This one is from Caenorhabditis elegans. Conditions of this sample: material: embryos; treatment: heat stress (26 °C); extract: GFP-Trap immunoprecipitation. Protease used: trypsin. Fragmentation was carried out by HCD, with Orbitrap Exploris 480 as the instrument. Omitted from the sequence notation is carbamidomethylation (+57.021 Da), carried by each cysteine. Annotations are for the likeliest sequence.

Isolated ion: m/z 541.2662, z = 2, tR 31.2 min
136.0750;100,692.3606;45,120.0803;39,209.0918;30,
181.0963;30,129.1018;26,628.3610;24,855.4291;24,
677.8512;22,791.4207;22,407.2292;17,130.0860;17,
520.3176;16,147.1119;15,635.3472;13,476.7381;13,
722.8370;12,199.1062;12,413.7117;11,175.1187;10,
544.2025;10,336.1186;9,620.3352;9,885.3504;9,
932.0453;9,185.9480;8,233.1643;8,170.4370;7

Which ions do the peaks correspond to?
136.0750	imm Y
692.3606	y6
209.0918	b2-18
129.1018	y1-18
628.3610	y6-64
855.4291	y7
791.4207	y7-64
407.2292	y3
130.0860	y1-17
520.3176	y4
147.1119	y1
635.3472	y5
476.7381	y8^2
199.1062	a2
544.2025	b5-18
336.1186	YGD internal

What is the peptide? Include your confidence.
EPYGDIM(ox)IK
Chance of being right: 99%

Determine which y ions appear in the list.
y1, y3, y4, y5, y6, y7 and y8.

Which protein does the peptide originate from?
Rad21_Rec8 domain-containing protein (coh-1, A0A131MBD0), residues 579 to 587.

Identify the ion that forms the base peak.
m/z 136.0750 is due to imm Y, that is, the immonium ion of tyrosine.

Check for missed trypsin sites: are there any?
None.